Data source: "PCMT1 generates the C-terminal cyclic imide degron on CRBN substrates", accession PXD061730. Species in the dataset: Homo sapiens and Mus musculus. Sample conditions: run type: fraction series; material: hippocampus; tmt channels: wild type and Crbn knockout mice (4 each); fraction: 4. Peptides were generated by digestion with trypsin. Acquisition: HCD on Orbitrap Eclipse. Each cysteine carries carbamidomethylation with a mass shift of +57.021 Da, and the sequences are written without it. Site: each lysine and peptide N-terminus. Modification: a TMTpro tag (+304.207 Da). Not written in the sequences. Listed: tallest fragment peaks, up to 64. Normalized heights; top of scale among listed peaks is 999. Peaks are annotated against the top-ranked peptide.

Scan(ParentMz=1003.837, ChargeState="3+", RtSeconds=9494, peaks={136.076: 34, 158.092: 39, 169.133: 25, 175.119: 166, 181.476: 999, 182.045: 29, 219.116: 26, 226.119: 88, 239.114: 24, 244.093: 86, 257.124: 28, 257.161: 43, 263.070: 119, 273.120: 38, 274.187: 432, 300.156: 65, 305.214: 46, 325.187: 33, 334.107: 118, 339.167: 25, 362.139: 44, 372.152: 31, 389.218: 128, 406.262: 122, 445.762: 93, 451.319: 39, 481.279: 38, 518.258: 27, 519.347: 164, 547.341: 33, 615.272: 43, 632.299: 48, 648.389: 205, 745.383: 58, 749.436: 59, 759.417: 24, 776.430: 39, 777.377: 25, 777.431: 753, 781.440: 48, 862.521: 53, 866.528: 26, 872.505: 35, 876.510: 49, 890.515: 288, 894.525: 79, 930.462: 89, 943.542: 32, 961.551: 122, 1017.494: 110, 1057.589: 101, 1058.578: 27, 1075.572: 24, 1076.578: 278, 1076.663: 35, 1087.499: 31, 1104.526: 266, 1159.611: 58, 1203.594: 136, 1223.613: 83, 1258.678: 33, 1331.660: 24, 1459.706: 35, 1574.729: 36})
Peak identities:
  158.092 y1-NH3
  175.119 y1
  244.093 int DQ
  257.124 int QQ
  257.161 y2-NH3
  263.070 int DM(ox)
  273.120 int SGQ
  274.187 y2
  300.156 int IAD
  305.214 intact tag
  334.107 int ADM(ox)
  362.139 int DM(ox)V
  372.152 int DQQ
  389.218 y3
  406.262 b1
  518.258 y4
  519.347 b2
  615.272 y5-NH3
  632.299 y5
  648.389 b3
  745.383 y6
  749.436 a4
  759.417 b4-H2O
  777.431 b4
  862.521 a5
  872.505 b5-H2O
  890.515 b5
  930.462 y8
  943.542 b6-H2O
  961.551 b6
  1017.494 y9
  1076.578 b7
  1087.499 y10-NH3
  1104.526 y10
  1159.611 b8-CH4SO
  1203.594 y11
  1223.613 b8
  1258.678 b9-CH4SO
  1331.660 y12
  1459.706 y13
  1574.729 y14
Likeliest peptide: TLEEIADM(ox)VLDQQVSSGQLNEDVR
How sure: 50%
Also possible: TIEEIADM(ox)VLDQQVSSGQLNEDVR [50%]
Mass alone cannot separate the I and L versions.